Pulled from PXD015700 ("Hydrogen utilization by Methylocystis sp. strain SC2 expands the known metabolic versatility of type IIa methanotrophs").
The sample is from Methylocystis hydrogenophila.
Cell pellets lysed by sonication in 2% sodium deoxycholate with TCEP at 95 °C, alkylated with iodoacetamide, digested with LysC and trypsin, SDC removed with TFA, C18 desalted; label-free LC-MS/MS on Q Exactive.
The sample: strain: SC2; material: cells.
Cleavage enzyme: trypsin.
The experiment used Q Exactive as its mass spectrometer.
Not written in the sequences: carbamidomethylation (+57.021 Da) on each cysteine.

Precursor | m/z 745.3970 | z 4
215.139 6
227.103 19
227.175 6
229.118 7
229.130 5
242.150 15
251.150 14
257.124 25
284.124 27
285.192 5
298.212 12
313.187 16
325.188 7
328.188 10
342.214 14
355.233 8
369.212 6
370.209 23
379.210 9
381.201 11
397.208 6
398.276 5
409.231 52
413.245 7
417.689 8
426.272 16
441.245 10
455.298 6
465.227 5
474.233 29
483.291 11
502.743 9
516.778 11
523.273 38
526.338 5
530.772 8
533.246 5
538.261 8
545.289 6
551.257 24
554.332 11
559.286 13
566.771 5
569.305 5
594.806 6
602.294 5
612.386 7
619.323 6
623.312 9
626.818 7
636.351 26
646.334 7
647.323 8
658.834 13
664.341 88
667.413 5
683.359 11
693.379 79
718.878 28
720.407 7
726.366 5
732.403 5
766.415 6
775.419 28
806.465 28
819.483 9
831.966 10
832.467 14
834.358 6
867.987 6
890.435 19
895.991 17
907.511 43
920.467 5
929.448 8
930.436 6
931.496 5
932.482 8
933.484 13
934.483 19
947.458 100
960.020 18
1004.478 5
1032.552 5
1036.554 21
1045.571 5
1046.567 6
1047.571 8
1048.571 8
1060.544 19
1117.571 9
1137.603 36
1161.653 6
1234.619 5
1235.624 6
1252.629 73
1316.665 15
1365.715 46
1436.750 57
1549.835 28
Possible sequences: none found